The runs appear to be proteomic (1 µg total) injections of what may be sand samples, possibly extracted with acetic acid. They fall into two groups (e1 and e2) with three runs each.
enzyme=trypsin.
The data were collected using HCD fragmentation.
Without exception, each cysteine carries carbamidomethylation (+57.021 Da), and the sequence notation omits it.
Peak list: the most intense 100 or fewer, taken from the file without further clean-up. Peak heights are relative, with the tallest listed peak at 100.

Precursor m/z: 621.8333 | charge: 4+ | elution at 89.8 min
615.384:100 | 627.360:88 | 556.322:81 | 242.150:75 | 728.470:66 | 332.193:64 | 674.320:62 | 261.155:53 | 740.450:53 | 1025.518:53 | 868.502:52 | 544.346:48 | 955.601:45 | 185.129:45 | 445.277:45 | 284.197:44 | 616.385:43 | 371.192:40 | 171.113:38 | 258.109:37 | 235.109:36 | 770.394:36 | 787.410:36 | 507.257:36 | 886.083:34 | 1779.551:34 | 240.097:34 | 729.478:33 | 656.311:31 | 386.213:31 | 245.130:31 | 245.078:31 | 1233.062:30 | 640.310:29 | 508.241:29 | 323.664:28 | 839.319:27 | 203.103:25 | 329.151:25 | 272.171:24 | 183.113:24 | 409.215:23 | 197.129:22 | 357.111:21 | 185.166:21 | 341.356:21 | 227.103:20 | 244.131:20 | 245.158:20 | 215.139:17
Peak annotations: 261.155 = y2 +NK | 332.193 = y3 +A | 445.277 = y4 +L | 544.346 = y5 +V | 615.384 = y6 +A | 728.470 = y7 +L | 955.601 = y10 +GAV | 258.109 = b2 +QE | 371.192 = b3 +L | 674.320 = b6 +ATM | 787.410 = b7 +L | 244.131 = y2-NH3 | 240.097 = b2-H2O | 656.311 = b6-H2O | 284.197 = int. AVL | 616.385 = y6 iso1 | 729.478 = y7 iso1
Match: QELATMLQEDELQGAVLAVLANK
Estimated confidence: almost certain, 99%
Competing matches: n/a
Mods: none | Precursor mass error: +4.0 ppm | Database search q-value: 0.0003 | Stretches of unproven order: Q1-E2, A4-M6, Q8-Q13, G14-V16, N22-K23